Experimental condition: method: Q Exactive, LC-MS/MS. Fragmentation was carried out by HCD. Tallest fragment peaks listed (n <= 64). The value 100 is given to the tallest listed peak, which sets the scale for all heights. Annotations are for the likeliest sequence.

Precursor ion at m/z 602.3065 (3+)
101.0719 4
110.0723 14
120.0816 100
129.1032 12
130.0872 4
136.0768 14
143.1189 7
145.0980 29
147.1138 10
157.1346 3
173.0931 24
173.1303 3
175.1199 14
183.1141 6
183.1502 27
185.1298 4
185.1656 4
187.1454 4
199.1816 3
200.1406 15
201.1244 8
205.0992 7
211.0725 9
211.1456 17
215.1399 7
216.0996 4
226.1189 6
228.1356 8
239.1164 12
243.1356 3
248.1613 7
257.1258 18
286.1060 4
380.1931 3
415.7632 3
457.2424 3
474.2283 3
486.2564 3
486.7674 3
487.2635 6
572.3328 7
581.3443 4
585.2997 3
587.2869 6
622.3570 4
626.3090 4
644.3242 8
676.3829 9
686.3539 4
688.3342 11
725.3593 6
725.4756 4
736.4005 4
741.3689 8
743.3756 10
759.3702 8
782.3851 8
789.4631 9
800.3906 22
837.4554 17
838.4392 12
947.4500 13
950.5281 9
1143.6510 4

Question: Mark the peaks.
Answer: 257.13 = y2 +HT | 457.24 = y4 +SL | 585.30 = y5 +Q | 686.35 = y6 +T | 743.38 = y7 +G | 800.39 = y8 +G | 947.45 = y9 +F | 474.23 = y9^2 | 173.09 = b2 +TA | 486.26 = b5 +IEA | 688.33 = b7 +MA | 759.37 = b8 +A | 239.12 = y2-18 | 725.36 = y7-18 | 782.39 = y8-18 | 741.37 = b8-18 | 145.10 = a2 | 157.13 = int. AI-28 | 173.13 = int. SL-28 | 183.11 = int. SL-18 | 185.13 = int. AI | 201.12 = int. SL | 205.10 = int. FG | 215.14 = int. IE-28 | 216.10 = int. QS | 243.14 = int. IE | 101.07 = Q immonium | 110.07 = H immonium | 120.08 = F immonium

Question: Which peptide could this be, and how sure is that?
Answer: TAIEAMAAVFGGTQSLHT
Estimated probability: 0.99

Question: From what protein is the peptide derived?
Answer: Methylmalonyl-CoA mutase, mitochondrial (MMUT, P22033), residues 370 to 387.